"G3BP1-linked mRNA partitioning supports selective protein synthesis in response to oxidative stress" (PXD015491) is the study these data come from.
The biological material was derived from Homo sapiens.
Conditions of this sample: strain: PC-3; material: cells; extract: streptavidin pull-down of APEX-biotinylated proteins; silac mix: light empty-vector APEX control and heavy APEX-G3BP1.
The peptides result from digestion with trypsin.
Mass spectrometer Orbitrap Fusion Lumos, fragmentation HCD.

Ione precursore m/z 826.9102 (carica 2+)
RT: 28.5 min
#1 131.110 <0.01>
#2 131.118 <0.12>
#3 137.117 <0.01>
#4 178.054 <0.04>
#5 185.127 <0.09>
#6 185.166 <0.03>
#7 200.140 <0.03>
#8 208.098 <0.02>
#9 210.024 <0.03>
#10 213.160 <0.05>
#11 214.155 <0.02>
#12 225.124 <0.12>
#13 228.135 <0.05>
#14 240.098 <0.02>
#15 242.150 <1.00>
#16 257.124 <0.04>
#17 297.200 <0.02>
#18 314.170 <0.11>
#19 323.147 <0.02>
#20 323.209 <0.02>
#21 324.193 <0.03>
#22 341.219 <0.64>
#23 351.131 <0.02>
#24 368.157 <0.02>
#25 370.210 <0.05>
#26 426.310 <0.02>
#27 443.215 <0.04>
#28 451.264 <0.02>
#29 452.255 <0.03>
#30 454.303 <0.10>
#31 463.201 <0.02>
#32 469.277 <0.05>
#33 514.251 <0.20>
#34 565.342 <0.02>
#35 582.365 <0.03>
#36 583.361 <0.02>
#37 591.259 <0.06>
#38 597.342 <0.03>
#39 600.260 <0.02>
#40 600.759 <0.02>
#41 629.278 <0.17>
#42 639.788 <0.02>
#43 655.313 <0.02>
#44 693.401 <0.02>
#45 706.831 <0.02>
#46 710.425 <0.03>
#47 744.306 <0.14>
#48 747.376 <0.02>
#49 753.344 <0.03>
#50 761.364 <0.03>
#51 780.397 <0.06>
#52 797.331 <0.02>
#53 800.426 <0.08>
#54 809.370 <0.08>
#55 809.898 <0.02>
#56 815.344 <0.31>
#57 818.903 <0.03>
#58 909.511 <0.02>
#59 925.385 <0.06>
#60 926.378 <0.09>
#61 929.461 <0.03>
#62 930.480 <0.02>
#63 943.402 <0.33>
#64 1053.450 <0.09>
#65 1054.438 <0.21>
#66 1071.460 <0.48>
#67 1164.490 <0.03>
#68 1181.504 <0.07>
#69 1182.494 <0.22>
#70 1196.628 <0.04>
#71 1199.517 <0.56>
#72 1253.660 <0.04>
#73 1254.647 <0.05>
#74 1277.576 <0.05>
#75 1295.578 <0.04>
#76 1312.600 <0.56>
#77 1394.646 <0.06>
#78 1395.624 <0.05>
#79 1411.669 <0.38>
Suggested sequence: IQVLQQQADDAEER(+10.01)
ID confidence: near certain
Close rivals: none
PTMs: a heavy SILAC label on R14
Precursor mass error: +1.1 ppm
Explained intensity: 85%
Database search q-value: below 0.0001
Precursor neutral mass: 1651.806 Da
Peak assignments: 185.127 [y1] | 185.166 [int(VL-CO)] | 200.140 [int(QV-CO)] | 213.160 [int(VL)] | 214.155 [a2] | 225.124 [b2-NH3] | 228.135 [int(QV)] | 242.150 [b2] | 257.124 [int(QQ)] | 314.170 [y2] | 323.209 [b3-H2O] | 324.193 [b3-NH3] | 341.219 [b3] | 370.210 [int(LQQ)] | 426.310 [a4] | 443.215 [y3] | 454.303 [b4] | 463.201 [y8-H2O²⁺] | 469.277 [int(QVLQ)] | 514.251 [y4] | 582.365 [b5] | 591.259 [y10-H2O²⁺] | 600.260 [y10²⁺] | 600.759 [y10²⁺+i] | 629.278 [y5] | 693.401 [b6-NH3] | 710.425 [b6] | 744.306 [y6] | 761.364 [y13-H2O²⁺] | 797.331 [y7-H2O] | 815.344 [y7] | 909.511 [b8] | 925.385 [y8-H2O] | 926.378 [y8-NH3] | 943.402 [y8] | 1053.450 [y9-H2O] | 1054.438 [y9-NH3] | 1071.460 [y9] | 1181.504 [y10-H2O] | 1182.494 [y10-NH3] | 1199.517 [y10] | 1295.578 [y11-NH3] | 1312.600 [y11] | 1394.646 [y12-NH3] | 1411.669 [y12]